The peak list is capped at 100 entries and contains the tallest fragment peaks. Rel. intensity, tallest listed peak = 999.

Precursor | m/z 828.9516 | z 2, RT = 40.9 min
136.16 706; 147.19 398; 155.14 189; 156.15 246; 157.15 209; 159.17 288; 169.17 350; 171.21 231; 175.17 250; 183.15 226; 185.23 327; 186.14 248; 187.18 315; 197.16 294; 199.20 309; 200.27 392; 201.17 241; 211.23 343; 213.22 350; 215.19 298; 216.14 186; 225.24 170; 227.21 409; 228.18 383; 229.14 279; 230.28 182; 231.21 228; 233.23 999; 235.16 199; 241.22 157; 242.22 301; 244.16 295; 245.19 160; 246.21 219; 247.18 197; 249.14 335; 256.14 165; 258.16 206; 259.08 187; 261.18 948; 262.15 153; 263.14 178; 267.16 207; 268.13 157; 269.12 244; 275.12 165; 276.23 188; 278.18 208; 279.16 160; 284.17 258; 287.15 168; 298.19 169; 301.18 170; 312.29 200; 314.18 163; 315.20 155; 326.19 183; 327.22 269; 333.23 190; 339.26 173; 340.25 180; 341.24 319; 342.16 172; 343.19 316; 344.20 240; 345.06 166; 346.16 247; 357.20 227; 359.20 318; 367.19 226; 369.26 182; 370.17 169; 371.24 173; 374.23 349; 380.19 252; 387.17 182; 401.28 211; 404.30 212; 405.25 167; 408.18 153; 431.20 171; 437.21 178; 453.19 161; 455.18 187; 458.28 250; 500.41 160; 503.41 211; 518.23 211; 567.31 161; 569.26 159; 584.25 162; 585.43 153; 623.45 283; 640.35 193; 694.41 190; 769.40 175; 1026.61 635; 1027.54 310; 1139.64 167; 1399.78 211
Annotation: 136.16 -> imm. Y; 147.19 -> y_1; 246.21 -> y_2; 258.16 -> b_3; 327.22 -> a_4; 333.23 -> y_3; 404.30 -> y_4; 503.41 -> y_5; 518.23 -> b_5; 623.45 -> y_6-NH3; 640.35 -> y_6; 769.40 -> y_7; 1026.61 -> y_10; 1027.54 -> y_10 M+1; 1139.64 -> y_11; 1399.78 -> y_13
Peptide call: SGLPYIGSIEHVASVK (prob. 0.99)
Formula: C75H121N19O23 | Calculated mass: 1655.8883 Da | Precursor error: +0.2 ppm | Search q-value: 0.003 | Protein match: Larval-specific very high density lipoprotein precursor (726182, A0A7M6UWP8) | Position in protein: 687-702 | Protein's organism: Apis mellifera | Measured neutral mass: 1655.889 Da

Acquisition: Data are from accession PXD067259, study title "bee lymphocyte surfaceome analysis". In terms of species, the sample is from Apis mellifera. Recorded for this sample: material: hemocytes; extract: cell-surface tryptic shaving peptides. Proteins were proteolysed with trypsin. Acquisition: HCD on Orbitrap Exploris 240. Low-resolution MS/MS; allow 0.5 m/z on fragment masses.